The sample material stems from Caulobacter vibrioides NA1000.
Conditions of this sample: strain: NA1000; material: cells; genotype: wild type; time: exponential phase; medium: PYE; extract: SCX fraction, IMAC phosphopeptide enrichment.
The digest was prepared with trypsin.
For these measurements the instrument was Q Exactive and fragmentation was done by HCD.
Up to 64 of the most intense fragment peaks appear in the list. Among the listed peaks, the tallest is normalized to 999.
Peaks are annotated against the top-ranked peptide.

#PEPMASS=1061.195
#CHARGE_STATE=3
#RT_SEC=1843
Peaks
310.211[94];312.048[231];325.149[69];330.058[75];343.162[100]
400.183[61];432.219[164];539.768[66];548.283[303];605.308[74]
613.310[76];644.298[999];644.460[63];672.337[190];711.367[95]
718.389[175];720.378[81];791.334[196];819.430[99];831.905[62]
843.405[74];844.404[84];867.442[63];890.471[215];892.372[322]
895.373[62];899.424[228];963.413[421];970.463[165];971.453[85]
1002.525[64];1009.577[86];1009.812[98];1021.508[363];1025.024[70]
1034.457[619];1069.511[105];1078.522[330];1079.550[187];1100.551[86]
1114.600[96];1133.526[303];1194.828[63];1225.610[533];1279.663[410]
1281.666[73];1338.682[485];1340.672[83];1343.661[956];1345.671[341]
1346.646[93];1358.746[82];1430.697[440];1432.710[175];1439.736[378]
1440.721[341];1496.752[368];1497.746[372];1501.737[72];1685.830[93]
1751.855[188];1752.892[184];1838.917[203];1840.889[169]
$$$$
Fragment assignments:
| m/z | ion |
|---|---|
| 432.219 | y3 |
| 644.298 | y5 |
| 791.334 | y6 |
| 892.372 | y7 |
| 963.413 | y8 |
| 1034.457 | y9 |
| 1133.526 | y10 |
| 1343.661 | y12 |
| 672.337 | y12 2+ |
| 1430.697 | y13 |
| 1501.737 | y14 |
| 1685.830 | y16 |
| 843.405 | y16 2+ |
| 548.283 | b4 |
| 605.308 | b5 |
| 718.389 | b6 |
| 819.430 | b7 |
| 890.471 | b8 |
| 1021.508 | b9 |
| 1078.522 | b10 |
| 539.768 | b10 2+ |
| 1225.610 | b11 |
| 613.310 | b11 2+ |
| 1338.682 | b12 |
| 1439.736 | b13 |
| 720.378 | b13 2+ |
| 1496.752 | b14 |
| 1751.855 | b17 |
| 1838.917 | b18 |
| 1025.024 | b20 2+ |
| 899.424 | y8-CH4SO |
| 1279.663 | y12-CH4SO |
| 970.463 | y19-NH3 2+ |
| 711.367 | b13-H2O 2+ |
| 831.905 | b16-H2O 2+ |
| 867.442 | b17-H2O 2+ |
| 310.211 | internal-PIV |
| 343.162 | internal-TGPS |
| 1497.746 | b14 isotope |
Interpretation: RLYDGLTAMGFLTGPSASPIVAATM[Oxidation]PDQER - 99%
Modified residues: oxidation on M25; Formula: C138H221N37O45S2; Calculated mass: 3180.5584 Da; Share of listed intensity explained: 77%; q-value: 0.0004; Taxon: Caulobacter vibrioides